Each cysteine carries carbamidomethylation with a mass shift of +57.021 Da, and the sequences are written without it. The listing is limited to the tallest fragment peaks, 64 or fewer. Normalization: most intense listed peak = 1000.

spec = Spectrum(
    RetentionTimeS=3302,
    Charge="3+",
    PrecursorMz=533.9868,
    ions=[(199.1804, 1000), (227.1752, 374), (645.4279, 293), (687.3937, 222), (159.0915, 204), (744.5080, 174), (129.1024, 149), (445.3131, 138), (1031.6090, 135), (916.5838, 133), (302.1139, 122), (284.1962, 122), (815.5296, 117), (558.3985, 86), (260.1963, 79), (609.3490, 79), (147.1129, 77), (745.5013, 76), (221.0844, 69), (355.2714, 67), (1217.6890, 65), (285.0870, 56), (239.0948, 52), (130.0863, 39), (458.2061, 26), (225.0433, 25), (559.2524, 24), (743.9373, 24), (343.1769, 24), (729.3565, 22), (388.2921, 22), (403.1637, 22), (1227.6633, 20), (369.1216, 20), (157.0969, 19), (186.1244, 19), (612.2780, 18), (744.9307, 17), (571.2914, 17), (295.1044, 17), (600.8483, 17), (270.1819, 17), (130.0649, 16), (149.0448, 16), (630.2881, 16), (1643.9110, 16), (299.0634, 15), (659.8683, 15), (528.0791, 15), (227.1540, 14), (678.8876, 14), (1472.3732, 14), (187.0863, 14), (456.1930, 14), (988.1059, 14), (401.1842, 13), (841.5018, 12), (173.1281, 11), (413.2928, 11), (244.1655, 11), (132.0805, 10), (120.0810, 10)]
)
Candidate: ILGVWDTAVSLGKLK
Confidence: 99%
Other candidates: none found
Mods: none | Calculated monoisotopic mass: 1598.9396 Da | Intensity explained: 79% | Cleavages seen: 13 of 14 | Source protein: Retroviral-like aspartic protease 1 (ASPRV1, Q53RT3) | Protein positions: 253-267 | Measured neutral mass: 1598.939 Da | Residues the ladder does not order: A8-V9
Explained peaks:
147.1129  y1 +K
260.1963  y2 +L
388.2921  y3 +K
445.3131  y4 +G
558.3985  y5 +L
645.4279  y6 +S
815.5296  y8 +AV
916.5838  y9 +T
1031.6090  y10 +D
1217.6890  y11 +W
609.3490  y11(2+)
687.3937  y13(2+) +GV
743.9373  y14(2+) +L
227.1752  b2 +IL
284.1962  b3 +G
129.1024  y1-H2O
130.0863  y1-NH3
199.1804  a2
157.0969  internal GV
186.1244  internal GK
270.1819  internal LGV
302.1139  internal WD
343.1769  internal GVW
401.1842  internal VWD
403.1637  internal WDT
458.2061  internal GVWD
159.0915  imm(W)

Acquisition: The sample derives from Homo sapiens. Protein digestion was performed with trypsin. Fragmentation mode: HCD.